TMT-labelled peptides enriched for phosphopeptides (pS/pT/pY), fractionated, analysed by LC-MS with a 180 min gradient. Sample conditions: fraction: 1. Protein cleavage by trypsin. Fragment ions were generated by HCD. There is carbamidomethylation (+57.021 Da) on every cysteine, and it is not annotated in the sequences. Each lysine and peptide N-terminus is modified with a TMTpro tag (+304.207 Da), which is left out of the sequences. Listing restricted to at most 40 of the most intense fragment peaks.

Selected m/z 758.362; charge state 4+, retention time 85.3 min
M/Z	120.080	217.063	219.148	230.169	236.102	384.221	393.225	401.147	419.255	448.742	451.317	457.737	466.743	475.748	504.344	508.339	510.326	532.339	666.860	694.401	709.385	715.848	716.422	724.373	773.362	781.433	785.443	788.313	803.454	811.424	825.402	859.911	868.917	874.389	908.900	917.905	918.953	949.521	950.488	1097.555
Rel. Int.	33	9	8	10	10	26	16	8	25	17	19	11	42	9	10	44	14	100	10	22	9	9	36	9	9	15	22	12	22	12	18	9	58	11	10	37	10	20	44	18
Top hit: NLPSSM(+15.99)FVSSDDASRS(+79.97)PASGEGK
Reliability: moderate, 80%
Other contenders: NLPSSM(+15.99)FVSSDDAS(+79.97)RSPASGEGK (very weak, 15%)
The site of the modification is ambiguous.
Precursor neutral mass: 3029.419 Da
Annotated peaks under the best match:
- 451.32: y1
- 508.34: y2
- 694.40: y4
- 781.43: y5
- 949.52: y7
- 715.85: y11++
- 773.36: y12++
- 874.39: y14++
- 917.91: y15++
- 419.26: b1
- 532.34: b2
- 716.42: b4
- 803.45: b5
- 950.49: b6
- 1097.56: b7
- 666.86: y11-H3PO4++
- 724.37: y12-H3PO4++
- 825.40: y14-H3PO4++
- 868.92: y15-H3PO4++
- 908.90: y15-H2O++
- 785.44: b5-H2O
- 504.34: a2
- 120.08: imm. F